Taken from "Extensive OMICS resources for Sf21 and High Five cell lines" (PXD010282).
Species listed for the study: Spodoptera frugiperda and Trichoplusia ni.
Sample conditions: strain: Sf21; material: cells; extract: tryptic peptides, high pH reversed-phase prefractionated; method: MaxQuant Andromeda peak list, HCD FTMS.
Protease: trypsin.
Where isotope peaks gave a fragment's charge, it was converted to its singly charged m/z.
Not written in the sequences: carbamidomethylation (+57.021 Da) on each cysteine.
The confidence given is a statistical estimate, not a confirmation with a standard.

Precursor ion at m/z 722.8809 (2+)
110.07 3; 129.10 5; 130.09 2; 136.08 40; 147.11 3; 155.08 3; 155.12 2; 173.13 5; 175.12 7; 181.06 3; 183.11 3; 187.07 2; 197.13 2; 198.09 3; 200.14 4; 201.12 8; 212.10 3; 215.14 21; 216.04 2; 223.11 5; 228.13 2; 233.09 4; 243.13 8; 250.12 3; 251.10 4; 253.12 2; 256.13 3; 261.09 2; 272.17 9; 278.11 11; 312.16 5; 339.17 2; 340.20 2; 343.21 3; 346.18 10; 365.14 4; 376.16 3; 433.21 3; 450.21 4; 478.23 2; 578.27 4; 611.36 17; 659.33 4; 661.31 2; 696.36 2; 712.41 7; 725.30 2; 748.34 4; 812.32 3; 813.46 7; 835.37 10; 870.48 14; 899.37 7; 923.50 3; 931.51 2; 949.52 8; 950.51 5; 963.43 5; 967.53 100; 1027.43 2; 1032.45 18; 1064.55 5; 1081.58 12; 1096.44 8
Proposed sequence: LSYNPGTTPNKPR
P(correct): 99%
Close rivals: none in contention
Share of listed intensity explained: 65% | Observed mass: 1443.747 Da
Matched peaks: 136.08 = Imm-Y, 155.08 = PG internal, 173.13 = a(2), 175.12 = y(1), 183.11 = b(2)-H2O, 201.12 = b(2), 212.10 = NP internal, 223.11 = SY-CO internal, 233.09 = SY-H2O internal, 250.12 = YN-CO internal, 251.10 = SY internal, 256.13 = PGT internal, 272.17 = y(2), 278.11 = YN internal, 340.20 = PNK internal, 346.18 = b(3)-H2O, 365.14 = SYN internal, 478.23 = b(4), 611.36 = y(5), 712.41 = y(6), 813.46 = y(7), 870.48 = y(8), 949.52 = y(9)-H2O, 950.51 = y(9)-NH3, 967.53 = y(9), 1064.55 = y(10)-NH3, 1081.58 = y(10)